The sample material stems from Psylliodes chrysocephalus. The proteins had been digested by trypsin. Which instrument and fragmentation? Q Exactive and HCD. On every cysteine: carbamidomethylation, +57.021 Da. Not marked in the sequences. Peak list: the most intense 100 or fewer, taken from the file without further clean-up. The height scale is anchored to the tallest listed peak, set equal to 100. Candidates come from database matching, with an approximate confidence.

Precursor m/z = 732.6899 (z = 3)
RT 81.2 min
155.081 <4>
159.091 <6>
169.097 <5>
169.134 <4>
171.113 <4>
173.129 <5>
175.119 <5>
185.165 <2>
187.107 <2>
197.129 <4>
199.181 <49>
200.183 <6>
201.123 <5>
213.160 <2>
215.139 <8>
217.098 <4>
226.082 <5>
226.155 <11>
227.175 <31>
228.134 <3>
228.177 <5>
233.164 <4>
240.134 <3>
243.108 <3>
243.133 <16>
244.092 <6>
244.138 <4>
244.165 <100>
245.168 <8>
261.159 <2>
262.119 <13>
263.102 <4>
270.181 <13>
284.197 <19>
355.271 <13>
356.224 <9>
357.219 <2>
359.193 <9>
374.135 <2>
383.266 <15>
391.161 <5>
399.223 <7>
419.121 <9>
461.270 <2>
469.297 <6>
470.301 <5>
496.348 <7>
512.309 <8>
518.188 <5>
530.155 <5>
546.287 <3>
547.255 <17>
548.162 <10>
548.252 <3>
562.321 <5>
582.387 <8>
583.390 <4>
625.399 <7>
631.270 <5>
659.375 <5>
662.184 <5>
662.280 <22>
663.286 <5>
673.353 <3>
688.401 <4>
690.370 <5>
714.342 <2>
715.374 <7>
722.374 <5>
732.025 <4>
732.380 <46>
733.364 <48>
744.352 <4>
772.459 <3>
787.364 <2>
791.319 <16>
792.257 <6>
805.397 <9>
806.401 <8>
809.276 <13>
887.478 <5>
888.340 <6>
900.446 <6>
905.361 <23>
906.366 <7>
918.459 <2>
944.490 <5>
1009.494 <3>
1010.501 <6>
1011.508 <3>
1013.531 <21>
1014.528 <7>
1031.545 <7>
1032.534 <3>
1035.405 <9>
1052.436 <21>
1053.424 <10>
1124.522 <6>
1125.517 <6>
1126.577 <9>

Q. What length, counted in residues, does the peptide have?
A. Residues: 20.

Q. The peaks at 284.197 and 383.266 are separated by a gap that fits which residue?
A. Spacing 99.069 -> valine (V), residue mass 99.068.

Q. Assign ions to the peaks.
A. y2 +PK 244.165, y3 +D 359.193, y5 +GM 547.255, y6 +N[+0.9840] 662.280, y7 +E 791.319, y8 +N 905.361, y9 +F 1052.436, b2 +II 227.175, b3 +G 284.197, b4 +V 383.266, b5 +I 496.348, b7 +EF 772.459, b8 +D 887.478, b10 +GS 1031.545, y2-H2O 226.155, y8-NH3 888.340, y9-NH3 1035.405, b10-H2O 1013.531, a2 199.181, a4 355.271, internal-IG 171.113, internal-SI-CO 173.129, internal-VI-CO 185.165, internal-SI 201.123, internal-VI 213.160, internal-IE-CO 215.139, internal-NE-H2O 226.082, internal-IF-CO 233.164, internal-IE 243.133, internal-NE 244.092, internal-IF 261.159, internal-FN 262.119, internal-FD 263.102, internal-IGV 270.181, internal-FNE 391.161, internal-GVIE 399.223, internal-N[+0.9840]GMD 419.121, a2 isotope 200.183, b2 isotope 228.177, internal-IE isotope 244.138, y2 isotope 245.168, y6 isotope 663.286, y8 isotope 906.366, b10-H2O isotope 1014.528

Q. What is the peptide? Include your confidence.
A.
1. IIGVIEFDGSIFNEN[+0.9840]GMDPK 99%

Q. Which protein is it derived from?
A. glutamate dehydrogenase [NAD(P)(+)] (PSYICH_LOCUS13718, A0A9P0D849), residues 324 to 343.

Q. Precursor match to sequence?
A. Calculated m/z 732.6892 implies an error of +1.0 ppm.